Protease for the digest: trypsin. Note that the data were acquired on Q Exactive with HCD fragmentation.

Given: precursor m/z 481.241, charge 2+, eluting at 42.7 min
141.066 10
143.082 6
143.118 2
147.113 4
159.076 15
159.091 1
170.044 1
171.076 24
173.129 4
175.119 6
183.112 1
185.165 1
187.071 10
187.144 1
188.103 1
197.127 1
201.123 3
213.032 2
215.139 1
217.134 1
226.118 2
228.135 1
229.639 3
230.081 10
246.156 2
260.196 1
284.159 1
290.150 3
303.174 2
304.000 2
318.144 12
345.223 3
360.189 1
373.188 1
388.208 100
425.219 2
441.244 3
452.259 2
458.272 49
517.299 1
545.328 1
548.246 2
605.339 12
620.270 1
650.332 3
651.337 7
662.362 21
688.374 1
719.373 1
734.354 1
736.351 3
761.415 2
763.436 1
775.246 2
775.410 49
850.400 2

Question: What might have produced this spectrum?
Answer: GEP[Oxidation]GFP[Oxidation]GLR [0.90]

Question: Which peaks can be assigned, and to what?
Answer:
175.12: y(1)
345.22: y(3)
458.27: y(4)
229.64: y(4)(2+)
605.34: y(5)
303.17: y(5)(2+)
662.36: y(6)
775.41: y(7)
388.21: y(7)(2+)
187.07: b(2)
441.24: y(4)-17
159.08: a(2)
143.08: internal P[Oxidation]G-28
171.08: internal P[Oxidation]G
284.16: internal P[Oxidation]GL
318.14: internal P[Oxidation]GF

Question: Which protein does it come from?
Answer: Collagen type IV alpha 3 chain (COL4A3, F1MZU6), residues 130 to 138.

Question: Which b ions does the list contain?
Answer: b2.

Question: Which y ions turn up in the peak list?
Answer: y1, y3, y4, y5, y6 and y7.

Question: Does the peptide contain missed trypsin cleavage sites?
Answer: No, none.